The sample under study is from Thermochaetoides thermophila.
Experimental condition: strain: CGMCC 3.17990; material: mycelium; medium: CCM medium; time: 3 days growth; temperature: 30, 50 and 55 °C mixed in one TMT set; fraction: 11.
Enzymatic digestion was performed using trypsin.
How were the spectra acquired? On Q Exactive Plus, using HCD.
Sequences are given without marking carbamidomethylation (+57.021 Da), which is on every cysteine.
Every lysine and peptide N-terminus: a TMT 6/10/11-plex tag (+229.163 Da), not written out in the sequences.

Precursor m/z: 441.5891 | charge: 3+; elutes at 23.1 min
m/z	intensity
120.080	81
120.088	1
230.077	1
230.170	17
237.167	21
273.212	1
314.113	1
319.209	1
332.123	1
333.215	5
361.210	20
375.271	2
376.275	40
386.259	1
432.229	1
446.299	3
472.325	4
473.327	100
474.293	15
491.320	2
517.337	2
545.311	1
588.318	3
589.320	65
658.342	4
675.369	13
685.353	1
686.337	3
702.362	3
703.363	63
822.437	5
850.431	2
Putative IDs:
1) MIDNFPK: 99%
Modified residues: only the fixed ones
Calculated monoisotopic mass: 1321.7470 Da
Precursor mass error: -1.1 ppm
Backbone bonds with an ion: 6 of 6
Order not fixed by the main ion series: none
Annotation:
| m/z | ion |
|---|---|
| 473.327 | y(2) |
| 120.080 | Imm-F |
| 589.320 | b(3) |
| 703.363 | b(4) |
| 376.275 | y(1) |
| 237.167 | y(2)^2 |
| 361.210 | b(1) |
| 230.170 | tag ion |
| 474.293 | b(2) |
| 675.369 | a(4) |
| 333.215 | a(1) |
| 822.437 | a(5) |
| 446.299 | a(2) |
| 686.337 | b(4)-NH3 |
| 850.431 | b(5) |
| 685.353 | b(4)-H2O |
| 230.077 | int DN |